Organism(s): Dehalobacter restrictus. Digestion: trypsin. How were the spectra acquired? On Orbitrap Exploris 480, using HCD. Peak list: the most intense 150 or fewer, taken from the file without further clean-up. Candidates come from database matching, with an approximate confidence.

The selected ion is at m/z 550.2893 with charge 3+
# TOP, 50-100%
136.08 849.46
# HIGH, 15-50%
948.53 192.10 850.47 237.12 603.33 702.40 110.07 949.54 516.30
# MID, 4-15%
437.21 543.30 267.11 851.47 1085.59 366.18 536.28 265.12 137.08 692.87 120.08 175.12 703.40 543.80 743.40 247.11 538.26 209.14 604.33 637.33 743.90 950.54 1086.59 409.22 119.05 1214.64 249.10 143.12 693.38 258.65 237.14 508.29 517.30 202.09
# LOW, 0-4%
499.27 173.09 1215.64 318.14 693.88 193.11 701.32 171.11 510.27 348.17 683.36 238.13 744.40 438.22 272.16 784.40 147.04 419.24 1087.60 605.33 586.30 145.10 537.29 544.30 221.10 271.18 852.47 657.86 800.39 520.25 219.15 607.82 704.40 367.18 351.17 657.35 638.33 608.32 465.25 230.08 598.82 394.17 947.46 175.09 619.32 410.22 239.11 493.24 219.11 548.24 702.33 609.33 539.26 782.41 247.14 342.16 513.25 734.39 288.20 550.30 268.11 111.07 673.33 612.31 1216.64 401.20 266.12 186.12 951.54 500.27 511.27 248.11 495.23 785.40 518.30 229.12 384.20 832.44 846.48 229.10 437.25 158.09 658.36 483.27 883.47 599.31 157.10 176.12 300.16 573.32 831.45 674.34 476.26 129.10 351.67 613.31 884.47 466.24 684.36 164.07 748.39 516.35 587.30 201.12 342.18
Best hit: YTAVEHVFVSPMLR (confidence 0.99)
Mods: none; Elemental formula: C76H117N19O20S; Calculated mass: 1647.8443 Da; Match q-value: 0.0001; From protein: Histidine phosphatase family protein (GQ588_08415, A0A857DH71); Residues: 46-59; Species: Dehalobacter restrictus
Fragment assignments: 136.08 Imm-Y; 849.46 y7; 948.53 y8; 850.47 y7 isotope; 237.12 a2; 603.33 y5; 702.40 y6; 110.07 Imm-H; 949.54 y8 isotope; 516.30 y4; 437.21 internal AVEH; 543.30 y9^2+; 267.11 internal EH; 851.47 y7 2nd isotope; 1085.59 y9; 366.18 internal VEH; 265.12 b2; 137.08 Imm-Y isotope; 692.87 y12^2+; 120.08 Imm-F; 175.12 y1; 703.40 y6 isotope; 543.80 y9^2+ isotope; 743.40 y13^2+; 247.11 b2-18; 209.14 internal HV-28; 604.33 y5 isotope; 743.90 y13^2+ isotope; 950.54 y8 2nd isotope; 1086.59 y9 isotope; 1214.64 y10; 249.10 internal EH-18; 143.12 internal AV-28; 693.38 y12^2+ isotope; 258.65 y4^2+; 237.14 internal HV; 517.30 y4 isotope; 499.27 y4-17; 173.09 internal TA; 1215.64 y10 isotope; 318.14 b3-18; 693.88 y12^2+ 2nd isotope; 701.32 b6; 171.11 internal AV; 348.17 internal VEH-18; 238.13 a2 isotope; 744.40 y13^2+ 2nd isotope; 438.22 internal AVEH isotope; 272.16 internal TAV; 419.24 y3; 1087.60 y9 2nd isotope; 605.33 y5 2nd isotope; 586.30 y5-17; 145.10 internal TA-28; 544.30 y9^2+ 2nd isotope; 271.18 y2-17; 852.47 y7 3rd isotope; 657.86 y11^2+ isotope; 800.39 b7; 219.15 internal VF-28; 607.82 y10^2+; 704.40 y6 2nd isotope; 367.18 internal VEH isotope; 351.17 b6^2+; 657.35 y11^2+; 608.32 y10^2+ isotope; 465.25 internal VEHV; 598.82 y10-18^2+; 947.46 b8; 239.11 internal EH-28; 702.33 b6 isotope; 247.14 internal VF; 342.16 b6-18^2+; 513.25 internal EHVF; 734.39 y13-18^2+; 288.20 y2; 268.11 internal EH isotope; 111.07 Imm-H isotope; 673.33 a6; 1216.64 y10 2nd isotope; 401.20 internal TAVE; 266.12 b2 isotope; 951.54 y8 3rd isotope; 500.27 y4-17 isotope; 248.11 b2-18 isotope; 518.30 y4 2nd isotope; 229.12 internal VE; 384.20 internal HVF; 832.44 y7-17; 229.10 internal PM; 158.09 y1-17; 658.36 y11^2+ 2nd isotope; 483.27 internal HVFV; 599.31 y10-18^2+ isotope; 176.12 y1 isotope; 300.16 internal AVE; 831.45 y7-18; 351.67 b6^2+ isotope; 587.30 y5-17 isotope; 201.12 internal VE-28; 342.18 internal PML